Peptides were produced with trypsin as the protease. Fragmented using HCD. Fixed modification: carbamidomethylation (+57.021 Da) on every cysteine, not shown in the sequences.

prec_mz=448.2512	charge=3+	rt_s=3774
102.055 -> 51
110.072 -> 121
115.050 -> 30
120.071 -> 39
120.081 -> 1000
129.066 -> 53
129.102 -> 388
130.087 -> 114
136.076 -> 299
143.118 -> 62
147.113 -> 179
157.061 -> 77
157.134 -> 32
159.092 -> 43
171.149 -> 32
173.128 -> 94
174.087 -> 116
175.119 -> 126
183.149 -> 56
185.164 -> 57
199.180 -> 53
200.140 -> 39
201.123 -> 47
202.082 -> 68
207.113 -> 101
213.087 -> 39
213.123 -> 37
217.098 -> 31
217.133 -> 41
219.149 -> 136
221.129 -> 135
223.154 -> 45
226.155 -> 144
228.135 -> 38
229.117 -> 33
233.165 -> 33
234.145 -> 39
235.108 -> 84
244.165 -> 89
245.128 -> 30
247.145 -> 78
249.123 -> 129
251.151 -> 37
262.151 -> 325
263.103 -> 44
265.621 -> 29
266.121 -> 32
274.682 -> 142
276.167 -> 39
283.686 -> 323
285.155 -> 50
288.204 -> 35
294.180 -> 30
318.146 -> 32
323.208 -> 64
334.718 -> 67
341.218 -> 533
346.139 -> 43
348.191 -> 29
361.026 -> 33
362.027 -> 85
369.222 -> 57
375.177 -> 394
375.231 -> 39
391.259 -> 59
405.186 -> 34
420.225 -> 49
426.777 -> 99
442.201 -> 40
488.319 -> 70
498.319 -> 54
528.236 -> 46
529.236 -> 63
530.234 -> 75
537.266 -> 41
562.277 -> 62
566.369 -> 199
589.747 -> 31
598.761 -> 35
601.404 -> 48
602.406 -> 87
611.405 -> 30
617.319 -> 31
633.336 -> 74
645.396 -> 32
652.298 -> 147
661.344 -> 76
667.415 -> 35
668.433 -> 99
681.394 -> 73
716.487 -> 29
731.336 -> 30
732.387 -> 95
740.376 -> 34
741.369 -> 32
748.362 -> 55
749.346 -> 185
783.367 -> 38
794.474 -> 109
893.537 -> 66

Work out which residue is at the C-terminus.
Lysine, K.

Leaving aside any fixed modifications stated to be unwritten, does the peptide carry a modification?
No, none to report.

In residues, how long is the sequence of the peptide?
Length: 12 residues.

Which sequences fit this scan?
NSTFVLDPKPPK
P(correct): 99%
Competing matches: none close

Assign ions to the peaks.
imm(F) at 120.081 | y1-H2O at 129.102 | y1-NH3 at 130.087 | y1 at 147.113 | a2 at 174.087 | b2 at 202.082 | y2-H2O at 226.155 | y2 at 244.165 | y5^2 at 283.686 | y3-H2O at 323.208 | y3 at 341.218 | int(TFV) at 348.191 | y5 at 566.369 | y6 at 681.394 | y7 at 794.474 | y8 at 893.537

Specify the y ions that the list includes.
y1, y2, y3, y5, y6, y7 and y8.

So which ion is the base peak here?
The signal at m/z 120.081 corresponds to imm(F), namely the immonium ion of phenylalanine.